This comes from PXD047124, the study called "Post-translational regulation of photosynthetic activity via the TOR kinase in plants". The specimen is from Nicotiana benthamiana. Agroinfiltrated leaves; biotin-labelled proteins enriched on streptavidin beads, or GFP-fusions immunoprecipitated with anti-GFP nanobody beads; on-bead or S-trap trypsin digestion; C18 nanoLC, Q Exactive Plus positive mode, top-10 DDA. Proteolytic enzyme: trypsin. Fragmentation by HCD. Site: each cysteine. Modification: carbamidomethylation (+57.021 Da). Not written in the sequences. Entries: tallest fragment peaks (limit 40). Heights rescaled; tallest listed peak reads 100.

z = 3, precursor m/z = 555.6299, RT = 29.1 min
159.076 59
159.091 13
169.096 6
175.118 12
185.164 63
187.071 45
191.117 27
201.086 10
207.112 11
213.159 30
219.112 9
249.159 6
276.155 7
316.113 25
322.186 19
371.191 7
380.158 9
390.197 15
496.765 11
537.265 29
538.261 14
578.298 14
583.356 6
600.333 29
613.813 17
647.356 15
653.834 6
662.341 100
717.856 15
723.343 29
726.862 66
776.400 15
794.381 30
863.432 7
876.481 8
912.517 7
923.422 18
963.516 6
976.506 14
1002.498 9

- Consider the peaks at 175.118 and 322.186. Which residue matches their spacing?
  The gap comes to 147.068. The residue that fits is phenylalanine (F), residue mass 147.068.

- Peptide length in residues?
  It contains 14 residues.

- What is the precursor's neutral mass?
  1663.868 Da, the result of (m/z minus 1.00728) times 3.

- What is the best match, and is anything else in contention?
  LVEPAYTAVRNEFR
Reliability: 99%
Next best: nothing close

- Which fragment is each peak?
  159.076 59 ?
159.091 13 ?
169.096 6 internal PA
175.118 12 y1
185.164 63 a2
187.071 45 ?
191.117 27 ?
201.086 10 ?
207.112 11 ?
213.159 30 b2
219.112 9 ?
249.159 6 ?
276.155 7 ?
316.113 25 ?
322.186 19 y2
371.191 7 ?
380.158 9 ?
390.197 15 ?
496.765 11 y8^2
537.265 29 ?
538.261 14 ?
578.298 14 y9^2
583.356 6 ?
600.333 29 ?
613.813 17 y10^2
647.356 15 ?
653.834 6 y11-NH3^2
662.341 100 y11^2
717.856 15 y12-H2O^2
723.343 29 ?
726.862 66 y12^2
776.400 15 y13^2
794.381 30 ?
863.432 7 ?
876.481 8 ?
912.517 7 ?
923.422 18 ?
963.516 6 ?
976.506 14 ?
1002.498 9 ?

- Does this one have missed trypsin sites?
  1, C-terminal to R10.

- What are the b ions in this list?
  b2.

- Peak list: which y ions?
  y1, y2, y8, y9, y10, y11, y12 and y13.